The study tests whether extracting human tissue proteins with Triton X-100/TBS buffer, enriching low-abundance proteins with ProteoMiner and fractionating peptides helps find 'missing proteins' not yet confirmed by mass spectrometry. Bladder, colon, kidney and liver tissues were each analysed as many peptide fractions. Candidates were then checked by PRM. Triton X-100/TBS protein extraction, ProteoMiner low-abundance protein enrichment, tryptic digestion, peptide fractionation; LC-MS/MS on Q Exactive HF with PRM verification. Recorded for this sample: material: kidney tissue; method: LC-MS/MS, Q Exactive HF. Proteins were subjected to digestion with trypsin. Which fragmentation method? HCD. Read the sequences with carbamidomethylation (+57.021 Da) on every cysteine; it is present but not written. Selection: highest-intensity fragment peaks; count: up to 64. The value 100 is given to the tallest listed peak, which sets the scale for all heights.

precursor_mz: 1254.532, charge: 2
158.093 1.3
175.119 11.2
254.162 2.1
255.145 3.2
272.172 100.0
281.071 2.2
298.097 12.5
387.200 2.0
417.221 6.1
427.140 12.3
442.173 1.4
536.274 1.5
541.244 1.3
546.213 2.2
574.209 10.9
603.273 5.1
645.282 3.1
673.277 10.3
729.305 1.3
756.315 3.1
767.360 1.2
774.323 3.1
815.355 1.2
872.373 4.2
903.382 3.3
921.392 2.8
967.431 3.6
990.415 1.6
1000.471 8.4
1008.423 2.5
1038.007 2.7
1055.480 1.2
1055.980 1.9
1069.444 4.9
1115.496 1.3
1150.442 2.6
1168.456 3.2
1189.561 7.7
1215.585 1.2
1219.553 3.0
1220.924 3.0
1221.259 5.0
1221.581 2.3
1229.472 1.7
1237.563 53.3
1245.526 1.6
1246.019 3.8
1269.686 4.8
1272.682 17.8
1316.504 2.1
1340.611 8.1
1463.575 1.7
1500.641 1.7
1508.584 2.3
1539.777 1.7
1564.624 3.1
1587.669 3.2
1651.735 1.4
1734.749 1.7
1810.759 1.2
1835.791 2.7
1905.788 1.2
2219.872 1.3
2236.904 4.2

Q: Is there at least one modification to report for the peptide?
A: No, none to report.

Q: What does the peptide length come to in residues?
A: Peptide length = 22 residues.

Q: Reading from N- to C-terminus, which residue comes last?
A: Arginine, symbol R.

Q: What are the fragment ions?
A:
158.093,y1-NH3
175.119,y1
254.162,y2-H2O
255.145,y2-NH3
272.172,y2
298.097,b2
387.200,y3
427.140,b3
546.213,a4
574.209,b4
603.273,y5
645.282,a5
673.277,b5
756.315,b6-H2O
774.323,b6
815.355,y7
872.373,y8
903.382,b7-H2O
921.392,b7
990.415,b8-H2O
1000.471,y9
1008.423,b8
1115.496,y10
1150.442,b9-H2O
1168.456,b9
1245.526,precursor-H2O++
1246.019,precursor-NH3++
1340.611,y13
1500.641,y14
1508.584,b13
1587.669,y15
1734.749,y16
1835.791,y17
1905.788,b17
2219.872,b20-NH3
2236.904,b20

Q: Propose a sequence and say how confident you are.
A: CHEFVTFSCPGADKGPDTDDPR
Confidence: very strong, 99%
Also possible: -

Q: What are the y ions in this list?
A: y1, y2, y3, y5, y7, y8, y9, y10, y13, y14, y15, y16 and y17.

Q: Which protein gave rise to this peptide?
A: Protein kinase C alpha type (PRKCA, P17252), residues 78 to 99.

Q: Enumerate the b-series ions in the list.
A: b2, b3, b4, b5, b6, b7, b8, b9, b13, b17 and b20.